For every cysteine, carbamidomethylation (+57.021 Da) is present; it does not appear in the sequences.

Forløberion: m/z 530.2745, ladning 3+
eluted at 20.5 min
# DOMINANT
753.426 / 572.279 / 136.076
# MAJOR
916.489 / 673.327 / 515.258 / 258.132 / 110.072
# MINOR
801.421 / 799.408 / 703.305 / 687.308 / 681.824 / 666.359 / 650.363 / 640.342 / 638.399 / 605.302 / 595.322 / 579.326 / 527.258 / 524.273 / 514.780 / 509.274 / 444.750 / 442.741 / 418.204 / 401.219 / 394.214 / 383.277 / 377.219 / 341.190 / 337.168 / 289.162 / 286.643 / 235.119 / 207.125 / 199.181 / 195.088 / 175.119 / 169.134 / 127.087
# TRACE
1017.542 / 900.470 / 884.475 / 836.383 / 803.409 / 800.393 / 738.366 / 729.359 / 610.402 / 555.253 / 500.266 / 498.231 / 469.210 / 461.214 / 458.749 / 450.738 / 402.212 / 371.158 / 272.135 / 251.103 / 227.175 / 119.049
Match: IIRPSADYTGPENR
Assignment confidence: 0.99
Formula: C68H109N21O23; Mass error: +0.7 ppm; Share of listed intensity explained: 70%; Backbone bonds with an ion: 12 of 13; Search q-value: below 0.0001; Protein's organism: Photorhabdus laumondii; Measured neutral mass: 1587.802 Da; Order not shown by the fragments: S5-A6
Annotation:
m/z 175.119: y1
m/z 289.162: y2
m/z 418.204: y3
m/z 515.258: y4
m/z 258.132: y4++
m/z 572.279: y5
m/z 286.643: y5++
m/z 673.327: y6
m/z 337.168: y6++
m/z 836.383: y7
m/z 555.253: y10++
m/z 681.824: y12++
m/z 738.366: y13++
m/z 227.175: b2
m/z 383.277: b3
m/z 638.399: b6
m/z 753.426: b7
m/z 377.219: b7++
m/z 916.489: b8
m/z 458.749: b8++
m/z 1017.542: b9
m/z 509.274: b9++
m/z 272.135: y2-NH3
m/z 498.231: y4-NH3
m/z 729.359: y13-H2O++
m/z 500.266: b9-H2O++
m/z 199.181: a2
m/z 610.402: a6
m/z 524.273: parent-H2O+++
m/z 341.190: int. RPS
m/z 371.158: int. PSAD
m/z 136.076: Y immonium

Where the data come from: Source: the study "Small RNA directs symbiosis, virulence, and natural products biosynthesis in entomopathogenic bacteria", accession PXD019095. In terms of species, the sample is from Photorhabdus laumondii. The proteins underwent trypsin digestion. Acquired on Q Exactive.